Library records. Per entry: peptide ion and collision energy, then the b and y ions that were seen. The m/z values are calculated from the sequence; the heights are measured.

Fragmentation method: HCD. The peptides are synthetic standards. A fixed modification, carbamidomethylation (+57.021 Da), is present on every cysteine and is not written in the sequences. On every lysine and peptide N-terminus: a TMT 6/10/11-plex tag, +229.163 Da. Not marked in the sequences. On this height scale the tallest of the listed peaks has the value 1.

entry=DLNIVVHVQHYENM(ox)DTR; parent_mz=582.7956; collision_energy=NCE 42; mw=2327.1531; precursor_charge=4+
# Mass Abund Annotation
175.119 0.130 y1
276.167 0.930 y2
345.197 0.310 b1
391.194 0.040 y3
458.281 0.290 b2
510.806 0.110 b7++
538.229 0.010 y4
541.222 0.020 y8++
560.340 0.040 b8++
572.324 1.000 b3
624.369 0.050 b9++
652.272 0.020 y5
685.408 0.320 b4
781.315 0.020 y6
784.477 0.140 b5
883.545 0.100 b6
944.378 0.020 y7
1081.437 0.010 y8
END

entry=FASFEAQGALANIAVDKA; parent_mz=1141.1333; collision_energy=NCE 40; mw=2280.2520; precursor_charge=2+
# Mass Abund Annotation
377.239 0.590 b1
447.313 1.000 y2
448.276 0.450 b2
535.308 0.550 b3
562.340 0.250 y3
572.350 0.020 y9++
661.408 0.180 y4
682.376 0.240 b4
732.445 0.210 y5
811.419 0.590 b5
845.529 0.070 y6
882.456 0.220 b6
959.572 0.070 y7
1010.514 0.160 b7
1030.609 0.060 y8
1067.536 0.180 b8
1138.573 0.200 b9
1143.693 0.030 y9
1251.657 0.080 b10
1271.752 0.030 y11
1322.694 0.040 b11
1436.737 0.040 b12
1470.848 0.020 y13
1549.821 0.010 b13
END

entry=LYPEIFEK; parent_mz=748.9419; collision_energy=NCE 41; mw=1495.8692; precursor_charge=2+
# Mass Abund Annotation
343.254 1.000 b1
376.276 0.310 y1
505.318 0.240 y2
506.318 0.440 b2
652.387 0.360 y3
732.413 0.230 b4
765.471 0.150 y4
845.497 0.100 b5
894.513 0.070 y5
991.566 0.510 y6
992.565 0.340 b6
1154.630 0.140 y7
END

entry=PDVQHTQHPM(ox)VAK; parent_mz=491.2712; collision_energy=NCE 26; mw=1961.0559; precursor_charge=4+
# Mass Abund Annotation
347.212 0.020 y4++
376.276 0.090 y1
395.738 1.000 y5++
403.722 0.060 b5++
423.889 0.030 b9+++
431.903 0.080 y9+++
442.250 0.230 b2
447.313 0.150 y2
454.245 0.040 b6++
464.268 0.030 y6++
472.901 0.170 b10+++
505.924 0.050 b11+++
507.612 0.110 y11+++
518.275 0.090 b7++
528.297 0.030 y7++
529.603 0.010 b12+++
541.318 0.090 b3
546.381 0.180 y3
578.821 0.210 y8++
586.804 0.650 b8++
647.350 0.240 y9++
669.377 0.100 b4
708.848 0.020 b10++
790.469 0.030 y5
806.436 0.020 b5
1035.542 0.030 b7
END

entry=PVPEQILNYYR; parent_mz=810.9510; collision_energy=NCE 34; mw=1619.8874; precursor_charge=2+
# Mass Abund Annotation
175.119 0.320 y1
327.223 0.060 b1
338.182 0.050 y2
426.291 1.000 b2
501.246 0.050 y3
523.344 0.010 b3
615.289 0.050 y4
647.843 0.010 y10++
652.387 0.110 b4
728.373 0.050 y5
780.445 0.260 b5
841.457 0.040 y6
893.529 0.160 b6
969.515 0.110 y7
1006.613 0.080 b7
1098.558 0.030 y8
1120.656 0.090 b8
1195.611 0.760 y9
1283.720 0.040 b9
1294.679 0.080 y10
1446.783 0.070 b10
END

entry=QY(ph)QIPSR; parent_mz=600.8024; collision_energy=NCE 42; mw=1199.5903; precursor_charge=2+
# Mass Abund Annotation
175.119 1.000 y1
262.151 0.090 y2
358.229 0.480 b1
359.204 0.990 y3
472.288 0.170 y4
600.346 0.350 y5
729.317 0.980 b3
842.401 0.410 b4
843.376 0.260 y6
END

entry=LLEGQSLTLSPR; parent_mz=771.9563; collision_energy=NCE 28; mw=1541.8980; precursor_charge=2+
# Mass Abund Annotation
175.119 0.220 y1
272.172 0.280 y2
343.254 1.000 b1
359.204 0.220 y3
456.338 0.600 b2
472.288 0.080 y4
573.336 0.100 y5
585.381 0.760 b3
642.402 0.140 b4
770.461 0.210 b5
773.452 0.150 y7
857.493 0.130 b6
958.532 0.640 y9
970.577 0.190 b7
1071.625 0.230 b8
1087.574 0.520 y10
1184.709 0.190 b9
1200.658 0.810 y11
1271.741 0.320 b10
END

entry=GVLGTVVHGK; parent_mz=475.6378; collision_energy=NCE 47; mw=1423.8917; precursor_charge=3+
# Mass Abund Annotation
285.682 0.260 y3++
287.192 0.220 b1
376.276 0.180 y1
386.260 0.520 b2
433.297 1.000 y2
499.344 0.320 b3
556.366 0.610 b4
570.356 0.280 y3
657.413 0.540 b5
669.424 0.040 y4
756.482 0.090 b6
855.550 0.010 b7
END

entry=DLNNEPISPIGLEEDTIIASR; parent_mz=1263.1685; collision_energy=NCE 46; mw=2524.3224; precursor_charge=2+
# Mass Abund Annotation
175.119 0.230 y1
262.151 0.070 y2
333.188 0.080 y3
345.197 1.000 b1
446.272 0.050 y4
458.281 0.230 b2
559.356 0.040 y5
572.324 0.330 b3
660.404 0.250 y6
686.367 0.270 b4
775.431 0.050 y7
815.410 0.180 b5
904.473 0.030 y8
912.462 0.060 b6
1025.547 0.020 b7
1033.516 0.010 y9
1112.578 0.010 b8
1203.622 0.010 y11
END

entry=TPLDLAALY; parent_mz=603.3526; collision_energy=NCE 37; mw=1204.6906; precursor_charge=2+
# Mass Abund Annotation
182.081 0.070 y1
295.165 0.060 y2
331.218 0.110 b1
541.355 0.050 b3
656.382 1.000 b4
769.466 0.460 b5
840.503 0.400 b6
911.540 0.330 b7
END

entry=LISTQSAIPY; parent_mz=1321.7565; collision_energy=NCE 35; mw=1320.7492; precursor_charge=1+
# Mass Abund Annotation
279.134 0.090 y2
343.254 1.000 b1
456.338 0.670 b2
543.370 0.380 b3
644.418 0.240 b4
772.477 0.450 b5
859.509 0.720 b6
930.546 0.350 b7
1043.630 0.050 b8
END

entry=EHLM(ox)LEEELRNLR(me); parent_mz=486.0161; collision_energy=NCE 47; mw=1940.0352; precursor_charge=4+
# Mass Abund Annotation
189.135 0.320 y1
248.639 0.160 b2++
286.685 0.020 y4++
302.219 0.080 y2
305.182 0.110 b3++
343.227 0.210 y5++
359.213 1.000 b1
378.699 0.090 b4++
407.748 0.070 y6++
416.262 0.170 y3
435.241 0.030 b5++
472.270 0.090 y7++
496.272 0.870 b2
499.763 0.040 b6++
528.284 0.040 y12+++
536.791 0.070 y8++
564.284 0.030 b7++
593.333 0.080 y9++
609.356 0.080 b3
756.391 0.010 b4
869.475 0.010 b5
998.518 0.010 b6
END

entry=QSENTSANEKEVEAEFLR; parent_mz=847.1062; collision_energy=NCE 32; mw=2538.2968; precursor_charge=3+
# Mass Abund Annotation
175.119 1.000 y1
358.229 0.667 b1
435.271 0.667 y3
635.351 0.667 y5
675.385 0.667 y9++
832.446 0.333 y12++
838.928 0.667 b11++
952.984 0.667 b13++
1053.024 0.667 b15++
1091.545 0.333 y17++
1183.100 0.333 b17++
END

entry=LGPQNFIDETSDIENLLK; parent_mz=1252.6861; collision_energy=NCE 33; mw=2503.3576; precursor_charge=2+
# Mass Abund Annotation
343.254 0.583 b1
376.276 1.000 y1
400.276 0.304 b2
489.360 0.494 y2
602.444 0.177 y3
625.387 0.165 b4
716.487 0.291 y4
739.430 0.266 b5
845.529 0.266 y5
886.498 0.354 b6
958.613 0.443 y6
999.582 0.291 b7
1073.640 0.101 y7
1114.609 0.456 b8
1160.672 0.165 y8
1243.652 0.418 b9
1261.720 0.152 y9
1505.790 0.177 y11
1546.759 0.152 b12
1618.874 0.076 y12
END